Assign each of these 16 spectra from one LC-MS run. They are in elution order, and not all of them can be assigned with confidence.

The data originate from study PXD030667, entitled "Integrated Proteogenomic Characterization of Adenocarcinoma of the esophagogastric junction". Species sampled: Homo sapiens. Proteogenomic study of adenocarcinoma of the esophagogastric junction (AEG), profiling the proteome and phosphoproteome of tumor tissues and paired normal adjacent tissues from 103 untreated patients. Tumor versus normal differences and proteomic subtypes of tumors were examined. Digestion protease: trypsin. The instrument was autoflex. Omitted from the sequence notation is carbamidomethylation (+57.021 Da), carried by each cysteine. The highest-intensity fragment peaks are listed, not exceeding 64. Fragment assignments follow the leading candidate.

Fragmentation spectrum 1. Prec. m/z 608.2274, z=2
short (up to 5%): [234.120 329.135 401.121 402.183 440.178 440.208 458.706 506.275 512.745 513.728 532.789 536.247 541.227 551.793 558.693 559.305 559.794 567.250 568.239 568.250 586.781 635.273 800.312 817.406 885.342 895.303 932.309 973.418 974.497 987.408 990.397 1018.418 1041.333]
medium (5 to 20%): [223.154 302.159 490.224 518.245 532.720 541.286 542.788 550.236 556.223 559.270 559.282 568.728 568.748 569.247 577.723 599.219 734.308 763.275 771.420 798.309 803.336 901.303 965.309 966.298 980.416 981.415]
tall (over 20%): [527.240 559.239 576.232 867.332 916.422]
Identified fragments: y6+ (798.309), y7+ (965.309), b6+ (763.275), b8+ (1041.333), y7-H3PO4+ (867.332), y8-H3PO4+ (980.416), b5-H3PO4+ (536.247), a2+ (223.154), p-H3PO4++ (559.239), p-CH4SO++ (576.232), p-H2O++ (599.219)
Candidate: HLS[+79.9663]SEEM[+15.9949]MR
ID confidence: 50%
Close rivals: HLS[+79.9663]SEEMM[+15.9949]R (45%)

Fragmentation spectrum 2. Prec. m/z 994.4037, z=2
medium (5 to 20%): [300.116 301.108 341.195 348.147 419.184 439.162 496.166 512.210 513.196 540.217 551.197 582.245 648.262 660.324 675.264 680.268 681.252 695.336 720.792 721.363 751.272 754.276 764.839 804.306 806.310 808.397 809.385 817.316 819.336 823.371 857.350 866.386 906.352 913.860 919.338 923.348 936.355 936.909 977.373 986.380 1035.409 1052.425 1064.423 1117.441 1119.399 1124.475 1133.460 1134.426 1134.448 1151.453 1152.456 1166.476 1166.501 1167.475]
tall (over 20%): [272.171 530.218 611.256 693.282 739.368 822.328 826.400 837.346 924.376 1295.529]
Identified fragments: y2+ (272.171), y3+ (439.162), y4+ (540.217), y5+ (611.256), y7+ (837.346), y8+ (924.376), y9+ (1052.425), y10+ (1166.476), y11+ (1295.529), y11++ (648.262), b6+ (530.218), b7+ (693.282), b8+ (822.328), b9+ (936.355), b10+ (1064.423), b11+ (1151.453), y3-H3PO4+ (341.195), y7-H3PO4+ (739.368), y7-H2O+ (819.336), y8-H3PO4+ (826.400), y9-NH3+ (1035.409), y12-H2O++ (720.792), b6-H2O+ (512.210), b6-NH3+ (513.196), b7-H2O+ (675.264), b8-H2O+ (804.306), b9-NH3+ (919.338), b11-H2O+ (1133.460), b11-NH3+ (1134.426), b11+ isotope (1152.456), y10+ isotope (1167.475)
Candidate: AASDGQYENQSPEATS[+79.9663]PR
ID confidence: 98%

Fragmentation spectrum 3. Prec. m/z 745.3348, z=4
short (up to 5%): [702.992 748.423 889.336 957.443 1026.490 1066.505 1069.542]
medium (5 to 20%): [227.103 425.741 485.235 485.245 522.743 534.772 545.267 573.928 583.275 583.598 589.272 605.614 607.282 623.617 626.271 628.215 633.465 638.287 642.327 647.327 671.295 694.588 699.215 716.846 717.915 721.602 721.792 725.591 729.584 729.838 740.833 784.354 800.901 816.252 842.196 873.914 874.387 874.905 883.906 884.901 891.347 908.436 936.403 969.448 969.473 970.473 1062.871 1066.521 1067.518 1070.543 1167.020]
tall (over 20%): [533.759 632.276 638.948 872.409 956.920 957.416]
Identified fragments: y5+ (545.267), y8+ (872.409), y9+ (969.473), y9++ (485.235), y10+ (1066.521), y10++ (533.759), b10++ (607.282), b13++ (784.354), b15+++ (589.272), b16++ (956.920), b16+++ (638.287), b18+++ (702.992), b20++ (1167.020), p-H2O++++ (740.833), b16++ isotope (957.416), y9+ isotope (970.473)
Candidate: S[+79.9663]PRPQQDPARPQEPTM[+15.9949]PPPETPSEGR
ID confidence: 90%

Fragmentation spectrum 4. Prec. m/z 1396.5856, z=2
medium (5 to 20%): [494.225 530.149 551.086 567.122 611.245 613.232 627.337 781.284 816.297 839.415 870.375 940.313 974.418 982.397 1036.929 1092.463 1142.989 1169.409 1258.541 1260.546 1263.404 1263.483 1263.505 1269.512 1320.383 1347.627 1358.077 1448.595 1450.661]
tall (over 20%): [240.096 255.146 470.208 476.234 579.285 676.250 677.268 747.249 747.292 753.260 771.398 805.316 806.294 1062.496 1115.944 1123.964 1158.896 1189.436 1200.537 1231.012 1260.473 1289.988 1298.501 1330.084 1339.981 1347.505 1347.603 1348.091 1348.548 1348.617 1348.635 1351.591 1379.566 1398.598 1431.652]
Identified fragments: y9+ (1189.436), y10+ (1260.473), y12+ (1448.595), b5+ (676.250), b6+ (805.316), b12+ (1431.652), y2-NH3+ (255.146), y6-H2O+ (816.297), b22-H3PO4++ (1260.546), p-H3PO4++ (1347.603)
Candidate: KECEEEAINIQSTAPEEEHES[+79.9663]PR
ID confidence: 90%

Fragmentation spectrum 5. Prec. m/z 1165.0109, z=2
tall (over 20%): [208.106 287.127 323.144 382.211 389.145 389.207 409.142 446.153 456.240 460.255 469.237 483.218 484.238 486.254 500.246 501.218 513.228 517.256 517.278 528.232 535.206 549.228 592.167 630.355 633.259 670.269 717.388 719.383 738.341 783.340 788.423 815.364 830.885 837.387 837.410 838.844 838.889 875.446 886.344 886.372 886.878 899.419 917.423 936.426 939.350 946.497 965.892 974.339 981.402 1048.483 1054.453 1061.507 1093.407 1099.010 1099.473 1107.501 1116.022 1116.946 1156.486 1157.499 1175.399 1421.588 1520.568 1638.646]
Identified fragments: y3+ (389.207), y4+ (517.278), y5+ (630.355), y6+ (717.388), y7+ (788.423), y8+ (875.446), y9+ (946.497), y10+ (1061.507), y16++ (886.372), y4-NH3+ (500.246), y16-H3PO4++ (837.387), b4-H2O+ (382.211), b5-NH3+ (484.238), p-H3PO4++ (1116.022), p-NH3++ (1156.486), y16++ isotope (886.878)
Candidate: TANLTGTDS[+79.9663]PETDASASLQQNK
ID confidence: 65%
Close rivals: T[+79.9663]ANLTGTDSPETDASASLQQNK (10%); TANLT[+79.9663]GTDSPETDASASLQQNK (5%)

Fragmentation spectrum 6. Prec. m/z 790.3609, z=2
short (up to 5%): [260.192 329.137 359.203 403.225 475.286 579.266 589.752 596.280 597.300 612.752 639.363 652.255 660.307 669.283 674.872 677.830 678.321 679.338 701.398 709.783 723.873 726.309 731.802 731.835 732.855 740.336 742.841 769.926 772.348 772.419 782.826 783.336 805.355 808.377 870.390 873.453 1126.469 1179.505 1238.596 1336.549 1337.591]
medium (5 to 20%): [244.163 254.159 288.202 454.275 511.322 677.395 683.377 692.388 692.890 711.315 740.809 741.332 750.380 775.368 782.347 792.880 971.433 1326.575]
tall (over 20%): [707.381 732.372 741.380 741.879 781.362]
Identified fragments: y2+ (244.163), y5+ (511.322), y6+ (678.321), y7+ (775.368), y10+ (1126.469), y12+ (1326.575), b2+ (254.159), b4+ (454.275), b7+ (805.355), b12+ (1336.549), y6-H2O+ (660.307), y7-H3PO4+ (677.395), b7-H3PO4+ (707.381), b9-H3PO4+ (971.433), b12-H3PO4+ (1238.596), p-H3PO4++ (741.380), p-H2O++ (781.362), p-H3PO4++ isotope (741.879)
Candidate: RPSLPSS[+79.9663]PS[+79.9663]PGLPK
ID confidence: 70%
Close rivals: RPSLPS[+79.9663]SPS[+79.9663]PGLPK (20%)

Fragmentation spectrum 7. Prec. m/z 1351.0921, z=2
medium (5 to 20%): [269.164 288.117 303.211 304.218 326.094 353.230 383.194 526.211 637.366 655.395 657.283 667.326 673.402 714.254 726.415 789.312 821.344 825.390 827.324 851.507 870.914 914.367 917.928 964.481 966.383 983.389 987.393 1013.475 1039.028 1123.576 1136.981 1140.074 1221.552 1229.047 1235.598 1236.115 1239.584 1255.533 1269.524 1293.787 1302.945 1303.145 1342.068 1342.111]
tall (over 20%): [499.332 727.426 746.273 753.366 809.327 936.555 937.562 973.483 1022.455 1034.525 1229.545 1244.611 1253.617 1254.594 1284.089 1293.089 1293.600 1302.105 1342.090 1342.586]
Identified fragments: y2+ (303.211), y4+ (499.332), y6+ (753.366), y9+ (1034.525), y21++ (1136.981), y23++ (1229.047), b7+ (746.273), y6-H3PO4+ (655.395), y7-H3PO4+ (726.415), y9-H3PO4+ (936.555), y11-NH3+ (1255.533), b5-H2O+ (526.211), b8-H2O+ (827.324), b9-H2O+ (914.367), b24-NH3++ (1269.524), a3+ (288.117), p-H3PO4++ (1302.105), p-H2O++ (1342.090), p-NH3++ (1342.586), y9-H3PO4+ isotope (937.562), y23++ isotope (1229.545)
Candidate: EDALDDSVSSSSVHAS[+79.9663]PLASS[+79.9663]PVRK
ID confidence: 80%

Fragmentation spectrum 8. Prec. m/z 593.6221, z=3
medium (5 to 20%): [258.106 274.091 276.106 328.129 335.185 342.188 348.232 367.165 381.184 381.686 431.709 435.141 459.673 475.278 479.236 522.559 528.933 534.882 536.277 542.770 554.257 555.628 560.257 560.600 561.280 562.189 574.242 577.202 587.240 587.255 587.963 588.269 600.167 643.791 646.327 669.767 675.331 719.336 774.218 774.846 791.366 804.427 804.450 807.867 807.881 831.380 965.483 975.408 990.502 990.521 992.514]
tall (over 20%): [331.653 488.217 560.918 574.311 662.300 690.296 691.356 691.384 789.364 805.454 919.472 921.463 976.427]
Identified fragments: y6+ (691.356), y7+ (804.450), y8+ (919.472), y9+ (990.502), b5+ (577.202), b6+ (690.296), b7+ (789.364), b9++ (488.217), b11++ (588.269), y10-H2O++ (536.277), b3-H3PO4+ (335.185), b5-H3PO4+ (479.236), b7-H3PO4+ (691.384), b10-H3PO4+ (990.521), b12-H2O++ (643.791), b15-H2O++ (807.881), a6+ (662.300), p-NH3+++ (587.963), int. EQ (258.106)
Candidate: KHS[+79.9663]SGIVADLSEQSLK
ID confidence: 65%
Close rivals: KHSS[+79.9663]GIVADLSEQSLK (35%)

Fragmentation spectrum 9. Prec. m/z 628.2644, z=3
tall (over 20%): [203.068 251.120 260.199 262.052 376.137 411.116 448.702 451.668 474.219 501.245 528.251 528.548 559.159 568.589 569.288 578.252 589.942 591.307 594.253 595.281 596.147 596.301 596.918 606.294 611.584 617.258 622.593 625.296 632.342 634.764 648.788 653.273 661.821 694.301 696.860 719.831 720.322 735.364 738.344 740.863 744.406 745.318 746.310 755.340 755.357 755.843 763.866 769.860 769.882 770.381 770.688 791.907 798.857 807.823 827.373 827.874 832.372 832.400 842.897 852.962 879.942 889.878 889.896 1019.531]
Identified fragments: y2+ (260.199), y4+ (528.251), y6+ (746.310), y11++ (719.831), y12++ (755.340), y13++ (798.857), b8+ (827.373), b11++ (634.764), p-NH3+++ (622.593), y12++ isotope (755.843)
Candidate: NDGSAERPYFMSS[+79.9663]TLK
ID confidence: 35%
Close rivals: NDGSAERPY[+79.9663]FMSSTLK (20%); NDGSAERPYFMS[+79.9663]STLK (20%); NDGSAERPYFMSST[+79.9663]LK (10%)

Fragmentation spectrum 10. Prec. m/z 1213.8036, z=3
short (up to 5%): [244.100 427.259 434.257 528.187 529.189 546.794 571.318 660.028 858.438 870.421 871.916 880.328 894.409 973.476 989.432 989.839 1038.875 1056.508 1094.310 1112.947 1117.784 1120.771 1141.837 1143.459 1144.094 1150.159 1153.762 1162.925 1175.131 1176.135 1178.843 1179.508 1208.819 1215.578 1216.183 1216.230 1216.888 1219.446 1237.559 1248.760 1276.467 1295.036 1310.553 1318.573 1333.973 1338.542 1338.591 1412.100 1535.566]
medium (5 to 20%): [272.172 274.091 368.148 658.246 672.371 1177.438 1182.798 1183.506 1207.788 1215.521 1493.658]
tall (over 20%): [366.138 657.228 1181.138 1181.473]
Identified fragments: y4+ (434.257), y5+ (571.318), y6+ (672.371), y7+ (858.438), y8+ (973.476), b4+ (427.259), b22++ (1276.467), b23++ (1333.973), b19-H3PO4++ (1112.947), p-H3PO4+++ (1181.138), p-H2O+++ (1207.788), p-H3PO4+++ isotope (1181.473)
Candidate: IALES[+79.9663]EGRPEEQMESDNCS[+79.9663]GGDDDWTHLSSK
ID confidence: 45%
Close rivals: IALES[+79.9663]EGRPEEQMES[+79.9663]DNCSGGDDDWTHLSSK (30%); IALESEGRPEEQMES[+79.9663]DNCS[+79.9663]GGDDDWTHLSSK (15%)

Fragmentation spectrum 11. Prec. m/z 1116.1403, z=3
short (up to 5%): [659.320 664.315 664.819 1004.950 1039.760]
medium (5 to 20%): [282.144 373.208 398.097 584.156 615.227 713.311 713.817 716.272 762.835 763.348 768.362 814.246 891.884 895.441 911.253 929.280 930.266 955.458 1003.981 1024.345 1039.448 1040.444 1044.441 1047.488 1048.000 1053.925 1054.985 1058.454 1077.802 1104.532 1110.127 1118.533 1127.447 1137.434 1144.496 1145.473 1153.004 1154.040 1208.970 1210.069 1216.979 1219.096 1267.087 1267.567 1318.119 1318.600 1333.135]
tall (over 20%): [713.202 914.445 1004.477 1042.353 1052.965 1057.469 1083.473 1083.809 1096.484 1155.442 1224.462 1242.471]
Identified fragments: y3+ (373.208), y8+ (914.445), y12++ (713.311), y13++ (762.835), y15++ (891.884), y18++ (1052.965), y19++ (1096.484), y22++ (1267.087), b3+ (398.097), b5+ (584.156), b6+ (713.202), b7+ (814.246), b8+ (929.280), b9+ (1042.353), b10+ (1155.442), b11+ (1242.471), b21++ (1216.979), y12-H3PO4++ (664.315), y17-H3PO4++ (955.458), y18-H3PO4++ (1003.981), y18-NH3++ (1044.441), y19-H3PO4++ (1047.488), y24-H3PO4++ (1333.135), b6-H3PO4+ (615.227), b7-H3PO4+ (716.272), b8-H2O+ (911.253), b9-H2O+ (1024.345), b10-H3PO4+ (1057.469), b10-H2O+ (1137.434), b11-H3PO4+ (1144.496), b11-H2O+ (1224.462), a10+ (1127.447), p-H3PO4+++ (1083.473), p-H2O+++ (1110.127), int. SPP (282.144), y12-H3PO4++ isotope (664.819), y12++ isotope (713.817), y18-H3PO4++ isotope (1004.477), p-H3PO4+++ isotope (1083.809)
Candidate: T[+79.9663]ESGEETDLISPPQEEVKS[+79.9663]SEPTEDVEPK
ID confidence: 50%
Close rivals: T[+79.9663]ESGEETDLISPPQEEVKSS[+79.9663]EPTEDVEPK (30%); TES[+79.9663]GEETDLISPPQEEVKS[+79.9663]SEPTEDVEPK (10%); TES[+79.9663]GEETDLISPPQEEVKSS[+79.9663]EPTEDVEPK (5%)

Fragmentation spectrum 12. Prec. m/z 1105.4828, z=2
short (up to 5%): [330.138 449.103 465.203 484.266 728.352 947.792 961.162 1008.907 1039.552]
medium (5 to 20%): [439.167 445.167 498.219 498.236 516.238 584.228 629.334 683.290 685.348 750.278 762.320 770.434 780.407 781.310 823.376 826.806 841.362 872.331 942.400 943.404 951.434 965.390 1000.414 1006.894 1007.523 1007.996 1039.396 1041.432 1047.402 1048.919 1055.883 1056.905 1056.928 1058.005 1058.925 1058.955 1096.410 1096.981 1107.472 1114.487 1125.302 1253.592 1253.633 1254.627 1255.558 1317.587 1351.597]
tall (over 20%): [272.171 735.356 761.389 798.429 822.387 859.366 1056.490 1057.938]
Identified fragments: y2+ (272.171), y3+ (439.167), y6+ (762.320), y7+ (859.366), y18++ (1041.432), b7+ (685.348), b8+ (798.429), b12+ (1351.597), y7-H3PO4+ (761.389), y7-H2O+ (841.362), y8-H3PO4+ (942.400), a8+ (770.434), p-H3PO4++ (1056.490)
Candidate: KGSPVSEIGWET[+79.9663]PPPES[+79.9663]PR
ID confidence: 90%

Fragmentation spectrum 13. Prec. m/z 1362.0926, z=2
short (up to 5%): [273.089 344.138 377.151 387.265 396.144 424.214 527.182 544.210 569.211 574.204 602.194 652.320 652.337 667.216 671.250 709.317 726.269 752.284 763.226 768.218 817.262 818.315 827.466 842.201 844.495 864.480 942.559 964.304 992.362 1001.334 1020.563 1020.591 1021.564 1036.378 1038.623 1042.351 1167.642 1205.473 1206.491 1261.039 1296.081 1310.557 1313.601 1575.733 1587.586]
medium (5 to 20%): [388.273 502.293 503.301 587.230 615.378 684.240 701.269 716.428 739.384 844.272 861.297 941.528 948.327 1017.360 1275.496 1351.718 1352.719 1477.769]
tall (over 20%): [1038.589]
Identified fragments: y3+ (387.265), y4+ (502.293), y5+ (615.378), y6+ (716.428), y7+ (844.495), y8+ (941.528), y9+ (1038.589), y10+ (1167.642), y12+ (1351.718), y14+ (1575.733), b3+ (344.138), b5+ (587.230), b6+ (701.269), b7+ (861.297), b8+ (948.327), b11+ (1205.473), y7-NH3+ (827.466), y9-H2O+ (1020.591), y9-NH3+ (1021.564), y14-H3PO4+ (1477.769), y14-H3PO4++ (739.384), b5-H2O+ (569.211), b6-NH3+ (684.240), b7-NH3+ (844.272), b9-H2O+ (1017.360), b15-H3PO4+ (1587.586), int. PPQT (424.214), y12+ isotope (1352.719)
Candidate: VDENENCSSLGS[+79.9663]PSEPPQTLDLVR
ID confidence: 98%

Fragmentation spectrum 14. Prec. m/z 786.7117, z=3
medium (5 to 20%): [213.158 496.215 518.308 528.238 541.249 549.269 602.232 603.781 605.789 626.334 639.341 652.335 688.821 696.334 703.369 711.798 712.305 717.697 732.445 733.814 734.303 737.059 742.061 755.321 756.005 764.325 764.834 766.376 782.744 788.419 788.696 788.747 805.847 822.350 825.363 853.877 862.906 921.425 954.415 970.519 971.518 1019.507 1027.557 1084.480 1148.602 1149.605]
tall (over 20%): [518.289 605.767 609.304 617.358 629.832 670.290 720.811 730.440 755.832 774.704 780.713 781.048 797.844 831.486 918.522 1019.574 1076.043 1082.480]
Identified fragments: y4+ (518.289), y5+ (617.358), y6+ (730.440), y7+ (831.486), y8+ (918.522), y9+ (1019.574), y10+ (1148.602), b4+ (496.215), b5+ (609.304), b6+ (696.334), b7+ (825.363), b8+ (954.415), b9+ (1082.480), b10++ (605.767), b11++ (670.290), b12++ (720.811), b13++ (764.325), y11-H2O++ (629.832), b12-H2O++ (711.798), b12-NH3++ (712.305), b13-H2O++ (755.321), b14-H2O++ (805.847), p-H2O+++ (780.713), p-NH3+++ (781.048), int. LV (213.158), b13++ isotope (764.834), y10+ isotope (1149.605)
Candidate: KS[+79.9663]SLLSEEQQETSTLVETIR
ID confidence: 65%
Close rivals: KSS[+79.9663]LLSEEQQETSTLVETIR (30%)

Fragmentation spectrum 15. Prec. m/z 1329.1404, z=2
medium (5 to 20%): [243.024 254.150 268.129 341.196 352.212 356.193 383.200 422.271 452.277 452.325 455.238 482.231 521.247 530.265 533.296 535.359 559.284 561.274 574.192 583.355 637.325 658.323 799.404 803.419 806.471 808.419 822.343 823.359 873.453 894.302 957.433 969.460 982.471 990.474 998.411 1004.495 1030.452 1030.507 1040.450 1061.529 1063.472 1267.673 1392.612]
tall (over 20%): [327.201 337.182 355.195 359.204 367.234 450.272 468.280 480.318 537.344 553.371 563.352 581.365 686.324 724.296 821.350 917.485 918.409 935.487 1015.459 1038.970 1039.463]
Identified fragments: y3+ (359.204), y6+ (724.296), y7+ (821.350), y8+ (918.409), y9+ (1015.459), y22++ (1038.970), b4+ (355.195), b5+ (468.280), b6+ (581.365), b9+ (806.471), y3-H2O+ (341.196), y9-H3PO4+ (917.485), y22-NH3++ (1030.452), b4-H2O+ (337.182), b5-H2O+ (450.272), b6-H2O+ (563.352), a4+ (327.201), a6+ (553.371), int. PGV (254.150), int. PGVL (367.234), int. PGVLL (480.318)
Candidate: TPGVLLPGAGGAAGFGMTSPPPPTS[+79.9663]PSR
ID confidence: 85%

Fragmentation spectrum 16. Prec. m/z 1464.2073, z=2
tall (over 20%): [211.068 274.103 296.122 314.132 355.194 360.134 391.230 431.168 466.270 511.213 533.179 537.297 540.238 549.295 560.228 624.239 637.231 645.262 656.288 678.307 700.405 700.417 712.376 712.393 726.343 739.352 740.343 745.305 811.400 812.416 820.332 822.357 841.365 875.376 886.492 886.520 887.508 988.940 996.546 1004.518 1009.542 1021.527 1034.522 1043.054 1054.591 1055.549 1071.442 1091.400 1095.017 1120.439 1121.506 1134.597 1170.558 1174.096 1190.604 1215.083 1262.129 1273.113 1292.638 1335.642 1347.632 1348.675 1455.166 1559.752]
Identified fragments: y3+ (391.230), y8+ (886.492), y12+ (1348.675), y21++ (1095.017), b3+ (274.103), b8+ (739.352), b6-H2O+ (511.213)
Candidate: DSAAPSPIPGADNLSADPVVS[+79.9663]PPTSIPFK
ID confidence: 90%